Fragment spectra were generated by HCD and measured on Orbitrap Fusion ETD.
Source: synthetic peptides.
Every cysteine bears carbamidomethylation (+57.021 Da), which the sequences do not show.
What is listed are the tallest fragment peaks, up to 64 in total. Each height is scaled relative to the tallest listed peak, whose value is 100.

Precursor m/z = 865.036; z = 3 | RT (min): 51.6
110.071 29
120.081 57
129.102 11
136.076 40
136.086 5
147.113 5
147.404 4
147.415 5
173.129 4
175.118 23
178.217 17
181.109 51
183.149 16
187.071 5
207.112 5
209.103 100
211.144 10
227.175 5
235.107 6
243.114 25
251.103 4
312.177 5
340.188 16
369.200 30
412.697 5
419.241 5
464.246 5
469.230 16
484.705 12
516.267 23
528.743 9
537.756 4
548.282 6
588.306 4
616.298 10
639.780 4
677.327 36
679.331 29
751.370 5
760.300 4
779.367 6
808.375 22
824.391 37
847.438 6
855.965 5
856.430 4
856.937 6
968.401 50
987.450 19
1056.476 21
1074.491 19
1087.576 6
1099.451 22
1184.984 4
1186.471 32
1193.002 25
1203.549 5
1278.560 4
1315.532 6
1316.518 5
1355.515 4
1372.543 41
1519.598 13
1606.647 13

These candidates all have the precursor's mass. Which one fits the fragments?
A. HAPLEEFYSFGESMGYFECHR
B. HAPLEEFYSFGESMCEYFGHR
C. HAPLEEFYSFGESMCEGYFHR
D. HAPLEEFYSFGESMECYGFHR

Chosen: B (HAPLEEFYSFGESMCEYFGHR).

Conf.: confident, 99%
Annotated peaks: {"209.103": "b2+", "120.081": "immonium F", "181.109": "a2+", "968.401": "y7+", "1372.543": "y11+", "136.076": "immonium Y", "824.391": "b7+", "677.327": "b6+", "1186.471": "y9+", "369.200": "y3+", "110.071": "immonium H", "679.331": "y5+", "1193.002": "y19++", "516.267": "y4+", "175.118": "y1+", "808.375": "y6+", "1099.451": "y8+", "1056.476": "b9-H2O+", "987.450": "b8+", "1074.491": "b9+", "183.149": "internal PL-CO", "469.230": "internal PLEE", "340.188": "internal PLE", "1519.598": "y12+", "1606.647": "y13+", "484.705": "y7++", "616.298": "internal PLEEF", "211.144": "internal PL", "528.743": "b9-H2O++", "548.282": "b5+", "1315.532": "y10+", "779.367": "internal PLEEFY", "235.107": "internal SF", "412.697": "b7++", "419.241": "b4+", "207.112": "internal SF-CO", "312.177": "y2+", "1203.549": "b10-H2O+", "187.071": "internal GE", "1316.518": "y10+ isotope", "537.756": "b9++", "639.780": "b11++", "1278.560": "b11+", "760.300": "y12++", "1355.515": "y11-NH3+", "251.103": "internal YS"}